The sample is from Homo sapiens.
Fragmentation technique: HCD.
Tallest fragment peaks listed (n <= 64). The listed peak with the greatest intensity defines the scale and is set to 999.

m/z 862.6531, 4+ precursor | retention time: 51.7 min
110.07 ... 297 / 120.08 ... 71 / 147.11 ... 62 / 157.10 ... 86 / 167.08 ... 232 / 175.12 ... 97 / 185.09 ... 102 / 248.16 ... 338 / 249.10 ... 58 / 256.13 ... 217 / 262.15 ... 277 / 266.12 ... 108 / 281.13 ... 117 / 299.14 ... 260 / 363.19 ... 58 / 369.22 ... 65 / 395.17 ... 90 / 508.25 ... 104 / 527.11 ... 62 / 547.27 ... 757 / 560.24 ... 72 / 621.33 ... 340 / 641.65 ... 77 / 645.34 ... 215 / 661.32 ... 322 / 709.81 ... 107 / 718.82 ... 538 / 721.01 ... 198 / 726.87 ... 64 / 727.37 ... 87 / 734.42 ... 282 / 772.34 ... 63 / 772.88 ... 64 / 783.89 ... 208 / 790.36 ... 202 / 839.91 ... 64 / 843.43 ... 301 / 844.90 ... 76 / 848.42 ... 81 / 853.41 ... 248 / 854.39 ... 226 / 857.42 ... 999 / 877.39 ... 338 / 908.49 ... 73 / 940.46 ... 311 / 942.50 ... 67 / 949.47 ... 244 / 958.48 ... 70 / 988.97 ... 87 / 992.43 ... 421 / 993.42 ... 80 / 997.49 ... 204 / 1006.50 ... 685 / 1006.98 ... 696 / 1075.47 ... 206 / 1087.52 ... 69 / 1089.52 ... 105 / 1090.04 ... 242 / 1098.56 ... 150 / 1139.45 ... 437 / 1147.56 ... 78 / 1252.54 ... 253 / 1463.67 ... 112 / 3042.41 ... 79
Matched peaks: y1 = 147.11, y2 = 248.16, y3 = 363.19, y5 = 547.27, y6 = 661.32, y7 = 790.36, y8 = 877.39, y9 = 992.43, y10 = 1139.45, y11 = 1252.54, y13^2 = 718.82, b2 = 266.12, b3 = 395.17, b4 = 508.25, b5 = 621.33, b6 = 734.42, b8 = 908.49, b11^2 = 645.34, b12^2 = 726.87, b14^2 = 783.89, b15^2 = 857.42, b17^2 = 949.47, b18^2 = 1006.50, y7-H2O = 772.34, y13-H2O^2 = 709.81, b2-NH3 = 249.10, b15-H2O^2 = 848.42, b17-H2O^2 = 940.46, b18-H2O^2 = 997.49, b20-H2O^2 = 1089.52, SP-CO internal = 157.10, SP-H2O internal = 167.08, SP internal = 185.09, PSN-H2O internal = 281.13, PSN internal = 299.14, PSLM[Oxidation]D internal = 560.24, imm. H = 110.07, imm. F = 120.08, b12^2 isotope = 727.37
Best hit: HQELLISSPFHYGGFPSNPSLM[Oxidation]DSENPSDTK 0.99
Precursor mass error: +3.1 ppm | Matched intensity: 71% | From protein: Carbohydrate sulfotransferase 15 (CHST15, Q7LFX5) | Residues: 102-132 | Taxon: Homo sapiens